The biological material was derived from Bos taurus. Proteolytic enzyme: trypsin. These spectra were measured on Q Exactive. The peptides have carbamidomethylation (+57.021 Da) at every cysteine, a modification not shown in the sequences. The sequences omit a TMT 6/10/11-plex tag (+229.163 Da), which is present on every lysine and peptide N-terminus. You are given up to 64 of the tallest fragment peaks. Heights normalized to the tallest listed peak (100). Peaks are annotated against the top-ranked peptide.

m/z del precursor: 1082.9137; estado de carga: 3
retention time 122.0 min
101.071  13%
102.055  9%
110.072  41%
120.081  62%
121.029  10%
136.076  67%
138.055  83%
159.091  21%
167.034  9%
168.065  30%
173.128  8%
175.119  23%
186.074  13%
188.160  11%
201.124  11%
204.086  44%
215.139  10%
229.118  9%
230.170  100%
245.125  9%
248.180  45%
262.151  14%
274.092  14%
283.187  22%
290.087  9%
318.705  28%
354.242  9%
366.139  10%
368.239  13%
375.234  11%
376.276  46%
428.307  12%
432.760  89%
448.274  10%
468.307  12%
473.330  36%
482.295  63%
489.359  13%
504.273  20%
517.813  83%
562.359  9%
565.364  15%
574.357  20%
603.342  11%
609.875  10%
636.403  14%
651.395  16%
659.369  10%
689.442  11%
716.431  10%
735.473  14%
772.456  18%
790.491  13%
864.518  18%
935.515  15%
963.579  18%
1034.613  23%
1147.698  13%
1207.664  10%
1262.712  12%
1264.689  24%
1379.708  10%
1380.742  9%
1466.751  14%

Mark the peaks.
  175.119 y1
  262.151 y2
  375.234 y3
  504.273 y4
  603.342 y5
  716.431 y6
  1207.664 y10
  1264.689 y11
  1379.708 y12
  1466.751 y13
  428.307 b2
  565.364 b3
  283.187 b3^2
  636.403 b4
  318.705 b4^2
  735.473 b5
  368.239 b5^2
  864.518 b6
  432.760 b6^2
  963.579 b7
  482.295 b7^2
  1034.613 b8
  517.813 b8^2
  1147.698 b9
  574.357 b9^2
  609.875 b10^2
  245.125 y2-17
  651.395 b11-18^2
  173.128 internal IS-28
  201.124 internal IS
  229.118 internal VE
  101.071 immonium Q
  102.055 immonium E
  110.072 immonium H
  120.081 immonium F
  136.076 immonium Y
  230.170 whole tag

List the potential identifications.
VVHAVEVALATFNAESN(+0.98)GSYLQLVEISR, confident